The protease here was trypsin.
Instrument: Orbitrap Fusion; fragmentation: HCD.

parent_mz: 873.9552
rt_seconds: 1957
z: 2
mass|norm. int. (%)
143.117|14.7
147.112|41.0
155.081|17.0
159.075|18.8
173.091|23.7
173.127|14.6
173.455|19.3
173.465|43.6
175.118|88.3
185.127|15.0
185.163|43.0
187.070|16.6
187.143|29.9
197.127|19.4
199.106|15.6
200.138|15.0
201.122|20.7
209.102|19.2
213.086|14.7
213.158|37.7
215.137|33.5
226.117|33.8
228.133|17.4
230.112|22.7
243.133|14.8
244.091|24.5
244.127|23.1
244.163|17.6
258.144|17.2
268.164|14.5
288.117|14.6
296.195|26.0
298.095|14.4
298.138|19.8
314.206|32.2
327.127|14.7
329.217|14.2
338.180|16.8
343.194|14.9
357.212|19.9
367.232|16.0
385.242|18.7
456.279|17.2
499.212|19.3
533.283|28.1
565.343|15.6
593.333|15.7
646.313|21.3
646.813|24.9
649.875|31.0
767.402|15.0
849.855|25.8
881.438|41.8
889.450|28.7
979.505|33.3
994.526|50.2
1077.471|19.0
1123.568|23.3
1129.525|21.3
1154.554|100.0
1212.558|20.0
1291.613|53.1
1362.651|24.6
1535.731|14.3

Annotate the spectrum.
y1 +R (175.12) | y2 +Y (338.18) | y6 (767.40) | y7 +N (881.44) | y8 +I (994.53) | y9 +C[Carbamidomethyl] (1154.55) | y10 +H (1291.61) | y10²⁺ (646.31) | y11 +A (1362.65) | b2 +VL (213.16) | b3 +T (314.21) | b4 +A (385.24) | b5 +A (456.28) | b6 +H (593.33) | b3-H2O (296.20) | b4-H2O (367.23) | a2 (185.16) | a6 (565.34) | internal-TAA-H2O (226.12) | internal-TAA (244.13) | internal-LTAA (357.21) | y10²⁺+i (646.81)

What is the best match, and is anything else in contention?
  VLTAAHC[Carbamidomethyl]INTNLTYR: 0.99

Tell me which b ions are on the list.
b2, b3, b4, b5 and b6.

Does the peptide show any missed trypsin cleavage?
None were missed.

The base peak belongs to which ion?
m/z 1154.554: y9, the last 9 residues (CINTNLTYR), charge 1+.